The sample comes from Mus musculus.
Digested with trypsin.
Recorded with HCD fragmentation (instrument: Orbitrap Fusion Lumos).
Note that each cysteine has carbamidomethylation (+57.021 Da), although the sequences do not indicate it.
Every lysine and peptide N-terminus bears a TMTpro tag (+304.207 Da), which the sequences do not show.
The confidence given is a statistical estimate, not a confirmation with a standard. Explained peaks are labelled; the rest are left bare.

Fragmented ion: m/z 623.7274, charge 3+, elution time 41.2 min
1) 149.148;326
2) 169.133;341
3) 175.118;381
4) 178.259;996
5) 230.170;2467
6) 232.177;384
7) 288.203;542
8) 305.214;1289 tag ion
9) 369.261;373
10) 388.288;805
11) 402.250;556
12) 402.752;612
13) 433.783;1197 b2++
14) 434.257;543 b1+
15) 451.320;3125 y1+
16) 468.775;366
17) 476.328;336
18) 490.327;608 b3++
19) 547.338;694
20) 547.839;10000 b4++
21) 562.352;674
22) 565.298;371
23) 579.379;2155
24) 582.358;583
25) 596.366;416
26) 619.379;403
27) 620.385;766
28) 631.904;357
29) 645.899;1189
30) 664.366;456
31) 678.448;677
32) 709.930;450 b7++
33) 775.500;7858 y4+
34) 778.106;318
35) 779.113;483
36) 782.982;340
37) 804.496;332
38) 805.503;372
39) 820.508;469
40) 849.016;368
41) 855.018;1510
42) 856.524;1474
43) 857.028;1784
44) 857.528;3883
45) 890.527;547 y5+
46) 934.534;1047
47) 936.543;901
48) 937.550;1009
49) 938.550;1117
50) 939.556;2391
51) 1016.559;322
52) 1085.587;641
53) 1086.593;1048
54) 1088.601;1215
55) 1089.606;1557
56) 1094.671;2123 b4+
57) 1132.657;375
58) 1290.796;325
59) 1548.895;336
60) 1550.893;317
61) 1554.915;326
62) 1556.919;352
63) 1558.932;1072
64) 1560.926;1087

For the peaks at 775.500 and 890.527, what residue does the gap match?
A gap of 115.027 fits aspartate (D), residue mass 115.027.

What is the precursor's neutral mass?
1868.160 Da; that is (m/z − 1.00728) times 3.

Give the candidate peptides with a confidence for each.
EKLDNLPK - fairly high, 90%

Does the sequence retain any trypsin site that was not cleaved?
Yes, 1; the enzyme did not cut after K2.

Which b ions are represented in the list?
b1, b2, b3, b4 and b7.

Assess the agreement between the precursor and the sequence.
The expected m/z is 623.7257, making the error +2.7 ppm.